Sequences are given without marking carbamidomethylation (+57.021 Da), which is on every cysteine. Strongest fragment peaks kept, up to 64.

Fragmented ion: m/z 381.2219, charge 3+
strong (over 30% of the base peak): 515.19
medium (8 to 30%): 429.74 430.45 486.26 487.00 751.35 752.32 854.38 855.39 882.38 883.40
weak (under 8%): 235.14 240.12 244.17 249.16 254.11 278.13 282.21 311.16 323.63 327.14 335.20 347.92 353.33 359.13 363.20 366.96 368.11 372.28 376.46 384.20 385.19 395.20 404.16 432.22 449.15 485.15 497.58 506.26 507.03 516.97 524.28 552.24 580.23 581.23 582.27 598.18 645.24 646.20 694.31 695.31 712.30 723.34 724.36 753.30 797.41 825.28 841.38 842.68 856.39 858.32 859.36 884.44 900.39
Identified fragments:
y_2+ +MK: 278.13
y_3+ +G: 335.20
y_4+ +N: 449.15
y_6+ +PV: 645.24
y_8++ +GR: 429.74
y_9++ +I: 486.26
y_10++ +G: 515.19
y_6+ isotope: 646.20
Best hit: IGIGRPVNGMK [0.99]
Monoisotopic mass: 1140.6437 Da
Mass error: +0.1 ppm
Backbone bonds with an ion: 7 of 10

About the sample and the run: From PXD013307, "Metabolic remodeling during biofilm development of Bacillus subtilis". The origin of the sample is Bacillus subtilis subsp. subtilis NCIB 3610 = ATCC 6051 = DSM 10. Recorded for this sample: strain: NCIB 3610; material: pellicle biofilm cells; time: 32 h. The protease here was trypsin. The method of fragmentation was HCD. Low-resolution MS/MS; allow 0.5 m/z on fragment masses.